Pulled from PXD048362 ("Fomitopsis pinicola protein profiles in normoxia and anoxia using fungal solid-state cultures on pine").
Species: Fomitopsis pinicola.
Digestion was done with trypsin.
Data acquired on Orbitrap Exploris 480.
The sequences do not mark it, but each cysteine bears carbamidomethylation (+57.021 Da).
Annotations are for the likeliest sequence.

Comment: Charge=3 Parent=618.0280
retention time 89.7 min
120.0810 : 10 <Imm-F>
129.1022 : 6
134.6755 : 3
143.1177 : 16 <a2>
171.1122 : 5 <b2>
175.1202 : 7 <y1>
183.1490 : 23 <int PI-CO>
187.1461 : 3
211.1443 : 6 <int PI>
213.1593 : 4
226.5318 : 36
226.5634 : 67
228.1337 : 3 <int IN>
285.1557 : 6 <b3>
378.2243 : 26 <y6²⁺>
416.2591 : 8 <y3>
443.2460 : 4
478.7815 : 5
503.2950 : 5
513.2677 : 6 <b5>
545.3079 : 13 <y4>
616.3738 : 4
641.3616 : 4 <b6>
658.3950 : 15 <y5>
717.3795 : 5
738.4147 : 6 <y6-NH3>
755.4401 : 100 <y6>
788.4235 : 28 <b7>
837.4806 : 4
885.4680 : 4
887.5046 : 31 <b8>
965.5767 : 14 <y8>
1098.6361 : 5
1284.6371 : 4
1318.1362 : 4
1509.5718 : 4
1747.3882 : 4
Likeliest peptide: GINLDKFVPIPLEQLR (firm, 99%)
Precursor error: +0.2 ppm; Share of listed intensity explained: 66%; Protein match: Protein kinase domain-containing protein (FOMPIDRAFT_1125104, S8E7C0); Neutral mass: 1851.062 Da; Order not fixed by the main ion series: G1-I2, L4-D5, P9-I10, Q14-L15